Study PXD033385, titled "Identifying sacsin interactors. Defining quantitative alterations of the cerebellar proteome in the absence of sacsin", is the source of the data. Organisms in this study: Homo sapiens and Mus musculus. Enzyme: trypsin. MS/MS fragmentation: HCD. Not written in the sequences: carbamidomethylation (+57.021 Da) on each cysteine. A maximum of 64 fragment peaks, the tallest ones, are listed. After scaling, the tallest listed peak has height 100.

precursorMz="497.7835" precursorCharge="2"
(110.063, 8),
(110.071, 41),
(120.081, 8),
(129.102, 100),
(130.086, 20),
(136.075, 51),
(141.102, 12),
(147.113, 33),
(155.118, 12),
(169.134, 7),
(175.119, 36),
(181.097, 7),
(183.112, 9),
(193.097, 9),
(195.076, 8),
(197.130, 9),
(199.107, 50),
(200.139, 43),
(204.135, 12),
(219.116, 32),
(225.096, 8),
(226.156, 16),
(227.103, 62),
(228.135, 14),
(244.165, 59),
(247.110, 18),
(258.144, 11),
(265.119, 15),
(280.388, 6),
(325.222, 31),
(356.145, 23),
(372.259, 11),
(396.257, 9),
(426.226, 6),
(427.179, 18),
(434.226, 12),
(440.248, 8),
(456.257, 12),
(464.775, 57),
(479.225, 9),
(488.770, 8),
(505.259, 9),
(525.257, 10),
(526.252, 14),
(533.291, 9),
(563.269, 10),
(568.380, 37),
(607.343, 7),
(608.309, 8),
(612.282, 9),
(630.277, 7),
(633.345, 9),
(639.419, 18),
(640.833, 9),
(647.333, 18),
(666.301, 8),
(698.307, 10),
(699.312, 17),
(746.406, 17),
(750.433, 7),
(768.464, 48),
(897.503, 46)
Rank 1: PEEAPVKPK
How sure: 0.99
Backbone bonds with an ion: 7 of 8
Species: Mus musculus
Neutral mass: 993.552 Da
Specificity: one end was not made by the enzyme
Residues the ladder does not order: P5-V6
Ions assigned: 147.113 = y1; 244.165 = y2; 372.259 = y3; 568.380 = y5; 639.419 = y6; 768.464 = y7; 897.503 = y8; 227.103 = b2; 356.145 = b3; 427.179 = b4; 129.102 = y1-H2O; 130.086 = y1-NH3; 226.156 = y2-H2O; 440.248 = y8-H2O²⁺; 199.107 = a2; 488.770 = precursor-H2O²⁺; 325.222 = int(PVK); 396.257 = int(APVK)